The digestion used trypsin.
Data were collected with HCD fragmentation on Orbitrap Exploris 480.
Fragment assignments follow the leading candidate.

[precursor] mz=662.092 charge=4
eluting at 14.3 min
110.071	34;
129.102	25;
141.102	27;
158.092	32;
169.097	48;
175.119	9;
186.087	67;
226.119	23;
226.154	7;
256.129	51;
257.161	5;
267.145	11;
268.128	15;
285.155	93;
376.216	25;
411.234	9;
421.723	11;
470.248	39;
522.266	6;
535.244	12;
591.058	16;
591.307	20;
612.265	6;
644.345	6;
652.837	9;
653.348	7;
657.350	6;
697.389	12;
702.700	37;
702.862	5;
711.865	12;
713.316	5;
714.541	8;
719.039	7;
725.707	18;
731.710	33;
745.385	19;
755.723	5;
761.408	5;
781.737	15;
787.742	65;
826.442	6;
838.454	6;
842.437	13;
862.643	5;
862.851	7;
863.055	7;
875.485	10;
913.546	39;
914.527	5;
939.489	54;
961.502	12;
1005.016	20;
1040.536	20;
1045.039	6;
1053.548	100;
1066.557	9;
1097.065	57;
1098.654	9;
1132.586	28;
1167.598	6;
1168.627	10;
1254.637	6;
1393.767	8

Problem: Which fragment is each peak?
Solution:
  175.119 y1 +R
  535.244 y5
  268.128 y5++
  745.385 y7 +PI
  842.437 y8 +P
  421.723 y8++
  939.489 y9 +P
  470.248 y9++
  1040.536 y10 +T
  1168.627 y11 +K
  1393.767 y13 +PK
  697.389 y13++
  875.485 y16++ +VEQ
  961.502 y18++ +GD
  1005.016 y19++ +S
  1053.548 y20++ +P
  702.700 y20+++
  1097.065 y21++ +S
  731.710 y21+++
  1132.586 y22++ +A
  787.742 y23+++ +P
  591.058 y23++++
  186.087 b2 +NA
  285.155 b3 +V
  1045.039 y20-NH3++
  267.145 b3-H2O
  522.266 b6-H2O
  158.092 a2
  257.161 a3
  141.102 internal-PA-CO
  169.097 internal-PA
  226.119 internal-QP
  226.154 internal-PK
  256.129 internal-PAS
  591.307 y23++++ iso1

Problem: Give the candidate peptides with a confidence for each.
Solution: NAVPASPSGDVEQPKKTPPPISSGER
Certainty: 0.99
Other possibilities: none